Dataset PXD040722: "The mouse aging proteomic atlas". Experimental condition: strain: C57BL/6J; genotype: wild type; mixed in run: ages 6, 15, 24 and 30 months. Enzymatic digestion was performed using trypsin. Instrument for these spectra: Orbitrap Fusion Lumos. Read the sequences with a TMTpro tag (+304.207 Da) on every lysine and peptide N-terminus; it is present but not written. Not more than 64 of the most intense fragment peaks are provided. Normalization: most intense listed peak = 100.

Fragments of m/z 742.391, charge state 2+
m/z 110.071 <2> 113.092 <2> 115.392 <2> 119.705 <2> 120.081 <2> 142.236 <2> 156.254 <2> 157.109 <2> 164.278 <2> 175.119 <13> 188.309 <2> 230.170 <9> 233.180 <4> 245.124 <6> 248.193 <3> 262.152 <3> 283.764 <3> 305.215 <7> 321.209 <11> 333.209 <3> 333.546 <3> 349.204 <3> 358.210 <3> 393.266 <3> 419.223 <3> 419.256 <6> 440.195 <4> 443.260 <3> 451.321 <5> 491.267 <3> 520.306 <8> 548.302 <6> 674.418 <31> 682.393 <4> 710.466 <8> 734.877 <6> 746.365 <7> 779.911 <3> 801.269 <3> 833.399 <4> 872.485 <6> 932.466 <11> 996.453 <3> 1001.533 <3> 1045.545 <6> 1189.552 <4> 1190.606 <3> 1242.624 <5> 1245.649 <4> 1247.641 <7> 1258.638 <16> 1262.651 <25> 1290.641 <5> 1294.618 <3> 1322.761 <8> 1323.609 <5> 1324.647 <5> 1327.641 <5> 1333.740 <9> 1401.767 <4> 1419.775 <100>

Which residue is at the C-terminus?
Arginine, R.

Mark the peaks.
y1 +R (175.12) | y2 +S (262.15) | y6 (674.42) | b1 +N (419.26) | b2 +E (548.30) | b6 (996.45) | y1-H2O (157.11) | y2-NH3 (245.12) | y3-NH3 (358.21) | y8-CH4SO (872.49) | b4-CH4SO (746.37) | b5-CH4SO (833.40) | b6-CH4SO (932.47) | b7-CH4SO (1045.55) | a2 (520.31) | whole tag (305.22)

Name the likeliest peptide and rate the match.
NEM[+15.9949]DSVIISR [confident]

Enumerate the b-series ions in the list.
b1, b2 and b6.

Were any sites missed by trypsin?
Missed sites: 0.

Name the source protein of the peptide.
Protein PALS1 (Pals1, Q9JLB2), residues 273 to 282.